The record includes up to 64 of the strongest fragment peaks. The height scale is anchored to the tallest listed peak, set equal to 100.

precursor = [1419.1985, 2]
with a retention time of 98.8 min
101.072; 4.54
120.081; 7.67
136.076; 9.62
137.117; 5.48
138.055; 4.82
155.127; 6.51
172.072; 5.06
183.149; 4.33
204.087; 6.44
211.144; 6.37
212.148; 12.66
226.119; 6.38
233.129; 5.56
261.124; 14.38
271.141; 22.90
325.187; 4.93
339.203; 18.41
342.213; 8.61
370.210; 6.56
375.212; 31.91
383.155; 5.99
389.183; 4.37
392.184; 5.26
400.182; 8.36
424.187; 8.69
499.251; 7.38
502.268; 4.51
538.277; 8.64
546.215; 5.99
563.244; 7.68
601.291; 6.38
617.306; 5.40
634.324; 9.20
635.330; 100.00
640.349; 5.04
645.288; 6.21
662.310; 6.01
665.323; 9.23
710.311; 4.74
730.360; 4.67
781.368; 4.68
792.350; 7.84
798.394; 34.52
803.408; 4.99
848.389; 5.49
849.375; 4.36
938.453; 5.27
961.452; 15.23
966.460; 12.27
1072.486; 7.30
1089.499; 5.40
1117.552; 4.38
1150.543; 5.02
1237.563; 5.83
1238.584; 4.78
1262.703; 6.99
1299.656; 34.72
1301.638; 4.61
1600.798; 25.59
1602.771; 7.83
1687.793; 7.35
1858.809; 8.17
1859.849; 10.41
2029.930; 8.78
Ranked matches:
1. VGNVEYFGLGNSPGFPLQYYPYYGK[Label:13C(6)15N(2)] | 90%
PTMs: a heavy SILAC label on K25
Formula: C131[13C]6H185N27[15N]2O37
Calculated mass: 2836.3628 Da
Precursor error: +6.9 ppm
Explained intensity: 77%
Bonds covered: 15 of 24
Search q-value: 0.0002
Taxon: Homo sapiens
Neutral mass: 2836.382 Da
Matched peaks:
y1: 155.127
y2: 212.148
y3: 375.212
y4: 538.277
y5: 635.330
y6: 798.394
y7: 961.452
y8: 1089.499
y10: 1299.656
y13: 1600.798
y14: 1687.793
b3: 271.141
b4: 370.210
b5: 499.251
b6: 662.310
b11: 1150.543
b12: 1237.563
y1-18: 137.117
y6-17: 781.368
y8-17: 1072.486
b6-17: 645.288
b7-17: 792.350
b8-18: 848.389
b8-17: 849.375
a4: 342.213
a6: 634.324
internal-GN: 172.072
internal-PL-28: 183.149
internal-PL: 211.144
internal-YP-28: 233.129
internal-YP: 261.124
internal-PLQ: 339.203
internal-SPGF: 389.183
internal-VEY: 392.184
internal-GNVE: 400.182
internal-YYP: 424.187
internal-PLQY: 502.268
internal-PGFPLQ: 640.349
immonium Q: 101.072
immonium F: 120.081
immonium Y: 136.076

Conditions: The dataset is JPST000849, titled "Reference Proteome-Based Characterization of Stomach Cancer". Biological source: Homo sapiens. enzyme=trypsin. The peptide ions were fragmented by HCD; the mass spectrometer was Q Exactive.